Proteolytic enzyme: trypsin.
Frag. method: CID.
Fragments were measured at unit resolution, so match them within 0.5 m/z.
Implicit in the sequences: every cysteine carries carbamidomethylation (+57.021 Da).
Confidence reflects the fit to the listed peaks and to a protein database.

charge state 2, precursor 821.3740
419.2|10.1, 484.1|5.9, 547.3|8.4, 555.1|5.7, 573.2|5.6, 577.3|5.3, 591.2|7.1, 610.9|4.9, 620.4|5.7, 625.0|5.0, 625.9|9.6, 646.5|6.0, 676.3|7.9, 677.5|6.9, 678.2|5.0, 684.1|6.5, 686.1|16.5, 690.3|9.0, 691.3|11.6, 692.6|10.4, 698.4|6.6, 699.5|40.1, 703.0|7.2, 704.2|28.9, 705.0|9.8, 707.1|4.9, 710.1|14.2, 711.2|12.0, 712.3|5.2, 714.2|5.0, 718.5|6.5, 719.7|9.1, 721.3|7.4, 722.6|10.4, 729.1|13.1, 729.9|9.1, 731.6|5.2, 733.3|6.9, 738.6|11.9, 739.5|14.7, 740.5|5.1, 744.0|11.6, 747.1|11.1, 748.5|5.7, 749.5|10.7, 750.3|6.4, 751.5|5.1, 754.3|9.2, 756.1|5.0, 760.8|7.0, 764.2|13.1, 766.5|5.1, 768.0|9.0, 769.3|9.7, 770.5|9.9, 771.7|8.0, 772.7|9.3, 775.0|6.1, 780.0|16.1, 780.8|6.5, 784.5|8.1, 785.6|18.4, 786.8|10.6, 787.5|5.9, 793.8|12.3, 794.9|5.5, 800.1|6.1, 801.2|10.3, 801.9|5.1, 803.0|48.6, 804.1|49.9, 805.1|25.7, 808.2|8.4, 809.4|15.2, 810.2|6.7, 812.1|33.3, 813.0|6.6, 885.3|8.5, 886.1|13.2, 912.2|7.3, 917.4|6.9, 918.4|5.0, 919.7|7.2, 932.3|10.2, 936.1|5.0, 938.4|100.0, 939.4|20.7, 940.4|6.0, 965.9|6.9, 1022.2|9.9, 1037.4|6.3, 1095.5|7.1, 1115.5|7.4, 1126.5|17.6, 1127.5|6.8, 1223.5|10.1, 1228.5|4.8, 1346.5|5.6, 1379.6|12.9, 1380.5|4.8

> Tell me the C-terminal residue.
That is phenylalanine (F).

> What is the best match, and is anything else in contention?
AISDEGMPMYQRPF
P(correct): 99%

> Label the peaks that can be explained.
  419.2 y3
  547.3 y4
  555.1 b6-18
  573.2 b6
  676.3 a7
  704.2 b7
  801.2 b8
  812.1 precursor-18^2+
  932.3 b9
  938.4 y7
  939.4 y7 iso1
  1095.5 b10
  1126.5 y9
  1127.5 y9 iso1
  1223.5 b11
  1379.6 b12
  1380.5 b12 iso1

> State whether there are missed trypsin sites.
No site was missed.

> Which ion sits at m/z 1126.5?
The peak at m/z 1126.5 is y9: the last 9 residues (GMPMYQRPF), charge 1+.